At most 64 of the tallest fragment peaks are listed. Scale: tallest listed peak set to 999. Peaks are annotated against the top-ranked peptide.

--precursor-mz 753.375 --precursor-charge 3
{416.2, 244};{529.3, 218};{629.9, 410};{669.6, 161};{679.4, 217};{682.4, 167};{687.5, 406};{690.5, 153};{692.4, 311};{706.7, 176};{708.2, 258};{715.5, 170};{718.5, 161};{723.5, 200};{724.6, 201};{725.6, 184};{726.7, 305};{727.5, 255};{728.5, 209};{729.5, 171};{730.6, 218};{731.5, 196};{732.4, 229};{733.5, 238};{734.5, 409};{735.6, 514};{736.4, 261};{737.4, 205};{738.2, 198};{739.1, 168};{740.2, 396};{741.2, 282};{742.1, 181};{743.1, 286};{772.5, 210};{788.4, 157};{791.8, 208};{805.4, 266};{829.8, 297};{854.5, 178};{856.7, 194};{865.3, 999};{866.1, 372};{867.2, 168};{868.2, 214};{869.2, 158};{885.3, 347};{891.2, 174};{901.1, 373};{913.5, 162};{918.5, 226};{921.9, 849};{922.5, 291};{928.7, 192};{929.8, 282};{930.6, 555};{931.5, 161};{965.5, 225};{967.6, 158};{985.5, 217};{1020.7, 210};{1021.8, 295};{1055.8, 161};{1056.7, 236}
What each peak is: y17++ at 865.3 | y18++ at 921.9 | y12++ at 629.9 | y13++ at 687.5 | b8+ at 885.3 | y7+ at 692.4 | y16++ at 829.8 | y8+ at 805.4 | b3+ at 416.2 | b20++ at 1056.7 | y9+ at 918.5 | b4+ at 529.3 | b18++ at 985.5 | y15++ or b7+ at 772.5 | b6+ at 715.5 | y8-NH3+ at 788.4
Candidate peptides: {"(+26.02)-EM(+15.99)LIADGIDPNELLNSMAAAK": "strong, 85%", "something unlisted": "very weak, 15%"}
Calculated monoisotopic mass: 2257.0970 Da
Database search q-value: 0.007

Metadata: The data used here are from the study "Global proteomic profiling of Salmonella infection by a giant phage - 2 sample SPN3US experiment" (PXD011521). Digestion was done with trypsin. Mass spectrometer used: LTQ Orbitrap Velos. The fragment scans are low resolution (about ±0.5 m/z).